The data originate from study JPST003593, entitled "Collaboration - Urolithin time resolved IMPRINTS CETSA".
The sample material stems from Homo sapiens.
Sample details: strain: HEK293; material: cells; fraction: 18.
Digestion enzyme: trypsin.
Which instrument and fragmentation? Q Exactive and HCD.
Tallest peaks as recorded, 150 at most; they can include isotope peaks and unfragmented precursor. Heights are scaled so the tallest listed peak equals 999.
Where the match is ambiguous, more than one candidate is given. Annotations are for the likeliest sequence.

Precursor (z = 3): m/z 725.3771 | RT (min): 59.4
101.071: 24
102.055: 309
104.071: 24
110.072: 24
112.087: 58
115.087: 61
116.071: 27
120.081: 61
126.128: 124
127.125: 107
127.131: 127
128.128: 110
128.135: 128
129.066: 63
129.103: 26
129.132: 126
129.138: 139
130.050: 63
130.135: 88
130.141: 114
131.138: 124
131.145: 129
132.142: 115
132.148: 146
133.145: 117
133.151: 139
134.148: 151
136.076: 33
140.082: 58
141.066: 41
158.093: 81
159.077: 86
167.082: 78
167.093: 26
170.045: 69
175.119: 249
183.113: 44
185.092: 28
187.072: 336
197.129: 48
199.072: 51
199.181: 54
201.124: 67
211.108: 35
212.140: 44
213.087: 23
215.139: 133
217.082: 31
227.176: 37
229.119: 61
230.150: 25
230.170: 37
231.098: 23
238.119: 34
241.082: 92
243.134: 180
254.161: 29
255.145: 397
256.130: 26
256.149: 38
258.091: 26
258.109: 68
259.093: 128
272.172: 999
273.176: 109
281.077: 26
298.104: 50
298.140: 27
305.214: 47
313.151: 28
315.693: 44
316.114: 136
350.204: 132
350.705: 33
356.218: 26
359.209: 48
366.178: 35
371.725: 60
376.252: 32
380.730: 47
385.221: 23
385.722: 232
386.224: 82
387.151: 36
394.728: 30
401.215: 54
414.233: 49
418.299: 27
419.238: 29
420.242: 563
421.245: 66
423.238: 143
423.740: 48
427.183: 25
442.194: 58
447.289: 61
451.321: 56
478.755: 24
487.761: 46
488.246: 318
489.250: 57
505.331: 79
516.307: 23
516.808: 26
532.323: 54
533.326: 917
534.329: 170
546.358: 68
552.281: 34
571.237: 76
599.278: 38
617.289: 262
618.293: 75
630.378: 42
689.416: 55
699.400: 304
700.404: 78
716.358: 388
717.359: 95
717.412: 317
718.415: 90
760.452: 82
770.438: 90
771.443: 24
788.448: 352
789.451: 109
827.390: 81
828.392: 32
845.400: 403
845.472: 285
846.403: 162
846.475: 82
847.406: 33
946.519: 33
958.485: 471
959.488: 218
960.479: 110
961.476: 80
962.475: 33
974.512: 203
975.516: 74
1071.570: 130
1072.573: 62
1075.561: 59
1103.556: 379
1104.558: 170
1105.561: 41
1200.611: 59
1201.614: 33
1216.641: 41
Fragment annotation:
* 175.119 = y1 +R
* 272.172 = y2 +P
* 401.215 = y3 +E
* 488.246 = y4 +S
* 617.289 = y5 +E
* 716.358 = y6 +V
* 845.400 = y7 +E
* 958.485 = y8 +L
* 1071.570 = y9 +I
* 1200.611 = y10 +E
* 420.242 = b1 +(tmtpro)-D
* 533.326 = b2 +L
* 630.378 = b3 +P
* 717.412 = b4 +S
* 788.448 = b5 +A
* 845.472 = b6 +G
* 974.512 = b7 +E
* 1103.556 = b8 +E
* 1216.641 = b9 +I
* 158.093 = y1-17
* 254.161 = y2-18
* 255.145 = y2-17
* 599.278 = y5-18
* 827.390 = y7-18
* 699.400 = b4-18
* 770.438 = b5-18
* 505.331 = a2
* 689.416 = a4
* 760.452 = a5
* 946.519 = a7
* 1075.561 = a8
* 101.071 = internal AG-28
* 129.066 = internal AG
* 141.066 = internal SA-18
* 159.077 = internal SA
* 167.082 = internal PS-18
* 185.092 = internal PS
* 187.072 = internal GE
* 199.072 = internal ES-18
* 199.181 = internal IL-28
* 201.124 = internal EV-28
* 211.108 = internal EV-18
* 215.139 = internal EI-28
* 217.082 = internal ES
* 227.176 = internal IL
* 229.119 = internal EV
* 231.098 = internal EE-28
* 238.119 = internal PSA-18
* 241.082 = internal EE-18
* 243.134 = internal EI
* 256.130 = internal PSA
* 258.109 = internal AGE
* 259.093 = internal EE
* 298.104 = internal GEE-18
* 313.151 = internal PSAG
* 316.114 = internal GEE
* 356.218 = internal EIL
* 387.151 = internal AGEE
* 442.194 = internal PSAGE
* 571.237 = internal PSAGEE
* 102.055 = E immonium
* 112.087 = R-17 immonium
* 305.214 = whole tag
* 126.128 = tag reporter
* 127.125 = tag reporter
* 127.131 = tag reporter
* 128.128 = tag reporter
* 128.135 = tag reporter
* 129.132 = tag reporter
* 129.138 = tag reporter
* 130.135 = tag reporter
* 130.141 = tag reporter
* 131.138 = tag reporter
* 131.145 = tag reporter
* 132.142 = tag reporter
* 132.148 = tag reporter
* 133.145 = tag reporter
* 133.151 = tag reporter
* 134.148 = tag reporter
* 256.149 = y2-17 13C
* 273.176 = y2 13C
* 421.245 = b1 13C
* 489.250 = y4 13C
* 534.329 = b2 13C
* 618.293 = y5 13C
* 700.404 = b4-18 13C
* 717.359 = y6 13C
* 718.415 = b4 13C
* 771.443 = b5-18 13C
* 789.451 = b5 13C
* 828.392 = y7-18 13C
* 846.403 = y7 13C
* 846.475 = b6 13C
* 847.406 = y7 13C2
* 959.488 = y8 13C
* 975.516 = b7 13C
* 1072.573 = y9 13C
* 1104.558 = b8 13C
* 1105.561 = b8 13C2
* 1201.614 = y10 13C
Peptide call: (tmtpro)-DLPSAGEEILEVESEPR
Confidence in the match: high, 99%
Modifications: a TMTpro tag on the N-terminus
Calculated monoisotopic mass: 2173.1075 Da
Share of listed intensity explained: 85%
Bond coverage: 16 of 16
Source protein: Translation initiation factor IF-2, mitochondrial (MTIF2, P46199)
Protein positions: 423-439
Stretches of unproven order: none